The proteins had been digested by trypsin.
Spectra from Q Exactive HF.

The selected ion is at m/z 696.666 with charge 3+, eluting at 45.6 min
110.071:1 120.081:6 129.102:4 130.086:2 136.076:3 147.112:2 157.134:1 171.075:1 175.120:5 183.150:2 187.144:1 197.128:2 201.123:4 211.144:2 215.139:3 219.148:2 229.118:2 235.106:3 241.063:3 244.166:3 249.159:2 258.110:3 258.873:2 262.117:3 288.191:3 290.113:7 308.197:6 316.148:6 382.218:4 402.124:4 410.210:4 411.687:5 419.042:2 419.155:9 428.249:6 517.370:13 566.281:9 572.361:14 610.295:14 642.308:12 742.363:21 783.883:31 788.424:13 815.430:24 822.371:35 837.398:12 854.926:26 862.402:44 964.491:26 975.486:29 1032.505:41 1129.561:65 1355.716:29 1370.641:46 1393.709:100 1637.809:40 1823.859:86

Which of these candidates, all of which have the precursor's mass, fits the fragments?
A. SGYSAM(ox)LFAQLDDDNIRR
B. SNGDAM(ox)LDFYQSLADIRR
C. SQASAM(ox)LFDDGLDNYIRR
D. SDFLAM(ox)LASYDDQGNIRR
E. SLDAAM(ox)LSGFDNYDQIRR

Option E, SLDAAM(ox)LSGFDNYDQIRR. b and y ion matches: 1 for A, 1 for B, 1 for C, 1 for D and 9 for E.

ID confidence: firm
Identified fragments: Imm-F at 120.081 | Imm-Y at 136.076 | y1 at 175.120 | b2 at 201.123 | internal DAA at 258.110 | internal AAM(ox) at 290.113 | b3 at 316.148 | y4 at 572.361 | y10(2+) at 642.308 | y12(2+) at 742.363 | b9 at 862.402 | y7 at 964.491 | y11 at 1370.641 | y16-CH4SO at 1823.859